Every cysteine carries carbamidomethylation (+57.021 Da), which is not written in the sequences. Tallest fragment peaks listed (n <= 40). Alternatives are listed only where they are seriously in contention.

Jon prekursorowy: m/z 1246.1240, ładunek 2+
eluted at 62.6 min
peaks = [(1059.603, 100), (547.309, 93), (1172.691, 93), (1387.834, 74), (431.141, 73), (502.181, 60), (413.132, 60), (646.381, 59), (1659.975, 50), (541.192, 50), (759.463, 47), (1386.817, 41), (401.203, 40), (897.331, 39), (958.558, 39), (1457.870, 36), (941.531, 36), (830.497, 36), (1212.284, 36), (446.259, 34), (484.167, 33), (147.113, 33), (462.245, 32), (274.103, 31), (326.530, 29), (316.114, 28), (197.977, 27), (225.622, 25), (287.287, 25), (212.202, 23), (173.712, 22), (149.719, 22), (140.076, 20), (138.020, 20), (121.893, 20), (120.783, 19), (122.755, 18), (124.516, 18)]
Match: [Acetyl]-TGDDAGDGTTTATILTQAIVTEGLK [0.80]
Assignments: 147.113 = y(1), 446.259 = y(4), 547.309 = y(5), 646.381 = y(6), 759.463 = y(7), 830.497 = y(8), 958.558 = y(9), 1059.603 = y(10), 1172.691 = y(11), 1386.817 = y(13), 1457.870 = y(14), 1659.975 = y(16), 316.114 = b(3), 431.141 = b(4), 502.181 = b(5), 941.531 = y(9)-NH3, 413.132 = b(4)-H2O, 484.167 = b(5)-H2O, 541.192 = b(6)-H2O, 274.103 = internal-DGT, 401.203 = internal-TEGL

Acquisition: The sample material stems from Prevotella intermedia ATCC 25611 = DSM 20706. Prevotella intermedia was fractionated into membrane, soluble, detergent-extracted inner membrane and outer membrane vesicle samples to characterise its O-glycoproteome. Some membrane and vesicle samples were partially deglycosylated with trifluoromethanesulfonic acid. Proteins were separated by SDS-PAGE into 12 gel segments, digested and analysed by LC-MS/MS. Recorded for this sample: strain: ATCC 25611. Protein cleavage by trypsin. Instrument used: Orbitrap Fusion Lumos.